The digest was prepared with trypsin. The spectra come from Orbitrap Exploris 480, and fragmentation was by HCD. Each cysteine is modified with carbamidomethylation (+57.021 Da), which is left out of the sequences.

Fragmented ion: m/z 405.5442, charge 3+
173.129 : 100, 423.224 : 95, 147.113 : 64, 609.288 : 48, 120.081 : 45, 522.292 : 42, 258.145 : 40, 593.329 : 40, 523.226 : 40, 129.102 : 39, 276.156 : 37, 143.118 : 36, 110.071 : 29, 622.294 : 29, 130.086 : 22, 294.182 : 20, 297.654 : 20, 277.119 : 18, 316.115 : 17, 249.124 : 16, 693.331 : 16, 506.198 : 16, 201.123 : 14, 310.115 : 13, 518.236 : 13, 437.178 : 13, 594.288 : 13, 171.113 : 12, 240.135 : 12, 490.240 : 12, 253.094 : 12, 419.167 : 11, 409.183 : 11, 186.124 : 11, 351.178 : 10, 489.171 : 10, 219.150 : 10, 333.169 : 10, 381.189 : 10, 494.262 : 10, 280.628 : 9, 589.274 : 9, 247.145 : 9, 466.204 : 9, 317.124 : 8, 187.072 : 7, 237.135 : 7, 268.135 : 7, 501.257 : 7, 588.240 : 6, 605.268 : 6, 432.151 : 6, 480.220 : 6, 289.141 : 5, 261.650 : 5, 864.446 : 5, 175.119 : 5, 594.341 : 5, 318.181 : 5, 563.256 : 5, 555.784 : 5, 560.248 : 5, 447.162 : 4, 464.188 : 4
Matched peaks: 147.113 = y1 +K, 276.156 = y2 +E, 423.224 = y3 +F, 522.292 = y4 +V, 261.650 = y4^2+, 593.329 = y5 +A, 864.446 = y8 +DGV, 501.257 = y9^2+ +H, 351.178 = b3 +NVH, 466.204 = b4 +D, 523.226 = b5 +G, 622.294 = b6 +V, 693.331 = b7 +A, 129.102 = y1-H2O, 130.086 = y1-NH3, 258.145 = y2-H2O, 333.169 = b3-H2O, 506.198 = b5-NH3, 605.268 = b6-NH3, 186.124 = a2, 143.118 = int(VA-CO), 171.113 = int(VA), 219.150 = int(VF-CO), 237.135 = int(VH), 247.145 = int(VF), 249.124 = int(FE-CO), 253.094 = int(HD), 277.119 = int(FE), 310.115 = int(HDG), 318.181 = int(AVF), 409.183 = int(VHDG), 110.071 = imm. H, 120.081 = imm. F
Top candidate: NVHDGVAVFEK [99%]
Mods: none | Formula: C54H83N15O17 | Calculated monoisotopic mass: 1213.6091 Da | Intensity explained: 65% | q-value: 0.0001